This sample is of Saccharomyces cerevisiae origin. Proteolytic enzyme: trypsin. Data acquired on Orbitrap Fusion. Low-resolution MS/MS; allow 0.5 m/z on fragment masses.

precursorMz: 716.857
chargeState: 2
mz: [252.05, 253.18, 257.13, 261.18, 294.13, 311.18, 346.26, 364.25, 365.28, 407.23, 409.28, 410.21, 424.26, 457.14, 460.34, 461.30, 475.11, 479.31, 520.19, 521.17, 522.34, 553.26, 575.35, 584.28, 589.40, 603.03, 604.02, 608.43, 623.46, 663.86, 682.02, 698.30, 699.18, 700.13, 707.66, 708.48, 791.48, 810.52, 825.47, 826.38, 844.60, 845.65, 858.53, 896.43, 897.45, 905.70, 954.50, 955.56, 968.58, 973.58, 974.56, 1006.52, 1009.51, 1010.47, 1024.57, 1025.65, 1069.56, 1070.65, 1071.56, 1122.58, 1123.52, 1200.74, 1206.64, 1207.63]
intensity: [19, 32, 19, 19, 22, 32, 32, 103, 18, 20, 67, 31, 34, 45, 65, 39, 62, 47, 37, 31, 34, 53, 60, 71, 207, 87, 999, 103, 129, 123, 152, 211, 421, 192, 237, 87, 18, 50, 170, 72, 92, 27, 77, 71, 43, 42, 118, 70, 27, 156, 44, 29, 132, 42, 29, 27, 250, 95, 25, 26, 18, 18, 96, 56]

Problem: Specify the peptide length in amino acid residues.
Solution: 12 residues.

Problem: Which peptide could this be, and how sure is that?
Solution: IIHDESDTISFR (prob. 99%)

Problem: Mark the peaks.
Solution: b3-18 346.26, b3 364.25, b3 iso1 365.28, y3 409.28, b4 479.31, y4 522.34, y10^2+ 604.02, b5 608.43, y5 623.46, b7 810.52, y7 825.47, y7 iso1 826.38, y8 954.50, y8 iso1 955.56, b9-18 1006.52, b9 1024.57, y9 1069.56, y9 iso1 1070.65, y10 1206.64, y10 iso1 1207.63